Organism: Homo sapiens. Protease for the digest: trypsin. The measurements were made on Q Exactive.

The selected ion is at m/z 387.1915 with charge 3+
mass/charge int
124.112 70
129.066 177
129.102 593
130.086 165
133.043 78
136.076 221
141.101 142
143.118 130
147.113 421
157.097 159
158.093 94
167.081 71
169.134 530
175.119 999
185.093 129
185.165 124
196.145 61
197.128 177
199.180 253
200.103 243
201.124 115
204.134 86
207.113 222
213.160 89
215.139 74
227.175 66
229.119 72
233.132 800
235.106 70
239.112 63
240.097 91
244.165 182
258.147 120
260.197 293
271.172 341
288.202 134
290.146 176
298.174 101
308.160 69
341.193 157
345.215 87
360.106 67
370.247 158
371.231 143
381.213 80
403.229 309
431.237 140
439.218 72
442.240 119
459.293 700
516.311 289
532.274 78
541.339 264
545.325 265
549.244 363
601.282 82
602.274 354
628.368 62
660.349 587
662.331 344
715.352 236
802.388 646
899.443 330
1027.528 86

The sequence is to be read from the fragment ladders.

Since the precursor at m/z 387.1915 has charge 3+, its neutral mass is 1158.553 Da.

In the y series, reading runs from the C-terminus and begins at water plus a proton (19.018):
y1 147.113: +128.095 = K
y2 204.134: +57.021 = G
y3 341.193: +137.059 = H
y4 442.240: +101.047 = T
y5 602.274: +160.034 = C(+57.02)
y6 715.352: +113.078 = L/I
y7 802.388: +87.036 = S
y8 899.443: +97.055 = P
Gap between the last y ion and the whole peptide (MH+): 260.12 = tentatively L/I + M(+15.99), or P + Y, order unknown

Partial sequence: {260.12}PSLC(+57.02)THGK. I and L are not distinguished.

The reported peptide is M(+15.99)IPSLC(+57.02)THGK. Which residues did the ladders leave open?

M(+15.99)I accounts for the 260.12 gap (calc. 260.119).
Calculated mass 1158.553 Da; observed 1158.553 Da.

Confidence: very strong
Interpreted peaks:
mz,ion
129.102,y1-H2O
130.086,y1-NH3
133.043,imm C(cam)
147.113,y1
197.128,b2-CH4SO
204.134,y2
233.132,a2
298.174,int IPS
341.193,y3
381.213,b4-CH4SO
442.240,y4
602.274,y5
715.352,y6
802.388,y7
899.443,y8